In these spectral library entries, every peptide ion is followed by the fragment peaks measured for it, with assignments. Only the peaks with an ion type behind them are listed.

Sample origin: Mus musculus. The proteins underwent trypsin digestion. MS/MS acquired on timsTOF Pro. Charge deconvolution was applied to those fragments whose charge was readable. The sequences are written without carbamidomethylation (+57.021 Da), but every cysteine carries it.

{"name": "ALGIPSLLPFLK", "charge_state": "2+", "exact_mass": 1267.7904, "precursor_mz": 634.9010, "ms2": [[242.149, 7.7, "b3"], [327.238, 15.0, "a4"], [355.233, 1.1, "b4"], [411.262, 3.4, "internal IPSL"], [504.318, 30.3, "y4"], [617.402, 4.6, "y5"], [626.395, 1.6, "parent-17^2+"], [730.480, 4.2, "y6"], [817.520, 9.5, "y7"], [896.564, 2.4, "y8-18"], [914.571, 100.0, "y8"], [1084.679, 4.9, "y10"]]}
Conf.: firm

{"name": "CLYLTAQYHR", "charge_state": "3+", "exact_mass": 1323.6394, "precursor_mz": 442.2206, "ms2": [[246.125, 38.7, "a2"], [312.177, 16.0, "y2"], [437.186, 31.5, "b3"], [475.243, 77.7, "y3"], [517.267, 15.0, "y8-18^2+"], [603.302, 59.8, "y4"], [674.334, 97.4, "y5"], [758.352, 19.8, "y6-17"], [775.384, 100.0, "y6"], [850.423, 7.7, "b7"], [888.467, 13.1, "y7"]]}
Conf.: firm

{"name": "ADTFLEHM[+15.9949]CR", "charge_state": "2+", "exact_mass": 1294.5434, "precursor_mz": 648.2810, "ms2": [[288.116, 2.2, "b3"], [407.193, 2.6, "a4"], [417.178, 12.0, "b4-18"], [435.188, 2.1, "b4"], [482.182, 6.2, "y3"], [530.262, 2.2, "b5-18"], [619.243, 14.1, "y4"], [639.269, 3.8, "parent-18^2+"], [684.286, 11.4, "y5-64"], [748.286, 26.9, "y5"], [797.370, 10.4, "y6-64"], [843.358, 3.1, "y6-18"], [861.372, 15.7, "y6"], [944.446, 7.6, "y7-64"], [1008.439, 8.1, "y7"], [1045.489, 4.6, "y8-64"], [1109.484, 24.0, "y8"], [1224.514, 6.2, "y9"], [1295.549, 100.0, "parent"]]}
Conf.: firm

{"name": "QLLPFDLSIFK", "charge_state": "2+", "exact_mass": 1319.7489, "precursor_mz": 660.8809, "ms2": [[214.153, 2.6, "a2"], [242.150, 2.6, "b2"], [294.186, 3.1, "y2"], [327.237, 2.0, "a3"], [337.221, 7.6, "b3-18"], [338.208, 2.6, "b3-17"], [348.192, 1.4, "internal SIF"], [355.232, 9.8, "b3"], [360.153, 8.8, "internal PFD"], [407.264, 3.4, "y3"], [434.272, 2.1, "b4-18"], [461.275, 1.4, "internal LSIF"], [473.237, 6.2, "internal LPFD"], [494.294, 2.3, "y4"], [560.272, 13.6, "internal PFDLS"], [607.380, 12.8, "y5"], [673.354, 5.2, "internal PFDLSI"], [696.370, 2.0, "b6-18"], [722.409, 16.0, "y6"], [869.478, 5.3, "y7"], [896.489, 5.2, "b8-18"], [948.516, 1.2, "y8-18"], [966.528, 100.0, "y8"], [1079.611, 17.2, "y9"], [1192.692, 1.2, "y10"]]}
Conf.: firm

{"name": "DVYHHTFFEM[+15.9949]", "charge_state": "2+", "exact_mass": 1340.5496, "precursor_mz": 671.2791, "ms2": [[277.086, 14.8, "y2-18"], [295.096, 20.7, "y2"], [442.162, 31.4, "y3"], [450.703, 16.7, "b7^2+"], [451.202, 16.8, "b7^2+ M+1"], [515.227, 41.0, "b4"], [588.757, 83.6, "b9^2+"], [735.317, 23.0, "b6-18"], [753.330, 100.0, "b6"], [872.404, 18.8, "a7"], [882.392, 12.3, "b7-18"], [900.398, 64.0, "b7"], [964.395, 11.9, "y7"], [1019.470, 53.8, "a8"], [1047.465, 64.2, "b8"], [1127.464, 32.3, "y8"], [1148.507, 25.6, "a9"], [1176.506, 15.1, "b9"]]}
Conf.: firm